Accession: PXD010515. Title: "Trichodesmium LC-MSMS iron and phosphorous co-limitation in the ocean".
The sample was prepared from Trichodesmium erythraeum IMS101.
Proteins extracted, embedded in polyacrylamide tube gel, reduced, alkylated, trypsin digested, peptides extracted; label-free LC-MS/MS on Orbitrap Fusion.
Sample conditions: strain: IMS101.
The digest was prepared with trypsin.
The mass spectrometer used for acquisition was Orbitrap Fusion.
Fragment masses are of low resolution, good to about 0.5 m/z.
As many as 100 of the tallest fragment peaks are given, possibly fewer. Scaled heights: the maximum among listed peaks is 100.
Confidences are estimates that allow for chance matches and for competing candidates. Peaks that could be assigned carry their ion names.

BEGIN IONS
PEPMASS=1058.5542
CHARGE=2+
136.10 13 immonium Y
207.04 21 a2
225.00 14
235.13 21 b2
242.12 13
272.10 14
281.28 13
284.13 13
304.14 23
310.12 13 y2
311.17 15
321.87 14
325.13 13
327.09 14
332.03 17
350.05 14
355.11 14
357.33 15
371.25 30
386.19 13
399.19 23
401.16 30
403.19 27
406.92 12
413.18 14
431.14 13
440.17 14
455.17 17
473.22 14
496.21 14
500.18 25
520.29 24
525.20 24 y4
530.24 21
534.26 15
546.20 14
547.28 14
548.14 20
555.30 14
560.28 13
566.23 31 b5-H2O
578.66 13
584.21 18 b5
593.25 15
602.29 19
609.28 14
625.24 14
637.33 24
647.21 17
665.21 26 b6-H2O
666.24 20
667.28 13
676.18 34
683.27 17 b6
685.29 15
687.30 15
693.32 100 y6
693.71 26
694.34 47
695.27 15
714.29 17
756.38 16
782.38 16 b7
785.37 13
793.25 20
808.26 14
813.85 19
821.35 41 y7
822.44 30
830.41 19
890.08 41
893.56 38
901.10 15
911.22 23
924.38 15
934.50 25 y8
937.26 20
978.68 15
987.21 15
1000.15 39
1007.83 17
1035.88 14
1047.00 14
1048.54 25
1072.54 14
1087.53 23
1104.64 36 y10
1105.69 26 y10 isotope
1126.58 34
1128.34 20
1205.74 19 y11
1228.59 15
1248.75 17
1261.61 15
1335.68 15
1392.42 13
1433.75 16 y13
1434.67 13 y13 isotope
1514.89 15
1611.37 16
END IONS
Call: SFFDSVVETGIIKPATNYK
Confidence: 0.98
Modified residues: none; Monoisotopic mass: 2115.0888 Da; Error: +2.4 ppm; Explained intensity: 24%; Bonds covered: 11 of 18; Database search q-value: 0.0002; Source protein: Putative secreted protein (Tery_0706, Q118D4); Residues: 311-329; Observed mass: 2115.094 Da